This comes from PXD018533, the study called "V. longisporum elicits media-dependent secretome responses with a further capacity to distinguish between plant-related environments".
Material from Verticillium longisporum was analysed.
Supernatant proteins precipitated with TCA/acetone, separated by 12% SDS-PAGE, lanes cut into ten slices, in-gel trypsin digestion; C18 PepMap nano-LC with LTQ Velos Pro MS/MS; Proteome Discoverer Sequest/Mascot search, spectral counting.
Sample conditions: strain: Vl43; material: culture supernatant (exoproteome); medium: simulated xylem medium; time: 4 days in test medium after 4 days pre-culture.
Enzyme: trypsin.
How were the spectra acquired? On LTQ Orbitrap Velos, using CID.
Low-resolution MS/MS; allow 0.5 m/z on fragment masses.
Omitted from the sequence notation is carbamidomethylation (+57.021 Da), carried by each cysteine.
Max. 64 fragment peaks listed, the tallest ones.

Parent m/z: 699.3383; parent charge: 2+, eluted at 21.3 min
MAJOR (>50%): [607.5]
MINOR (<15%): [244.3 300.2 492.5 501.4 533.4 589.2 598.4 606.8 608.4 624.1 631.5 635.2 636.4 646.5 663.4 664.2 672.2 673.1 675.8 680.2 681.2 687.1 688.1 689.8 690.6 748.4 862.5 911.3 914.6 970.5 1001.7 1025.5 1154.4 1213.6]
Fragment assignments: 244.3 -> y2 +PK | 914.6 -> y8 | 1001.7 -> y9 +S | 501.4 -> y9++ | 1213.6 -> y11 +PD | 607.5 -> y11++ | 664.2 -> y12++ +L | 862.5 -> b9 | 1025.5 -> b10 +Y | 598.4 -> y11-H2O++
Assignment: ALPDSPSGHYEPK (high, 99%)
Modifications: none
Formula: C62H92N16O21
Mass error: -0.2 ppm
Intensity explained: 69%
Bond coverage: 7 of 12
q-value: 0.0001
Stretches of unproven order: P3-D4, P6-H9, P12-K13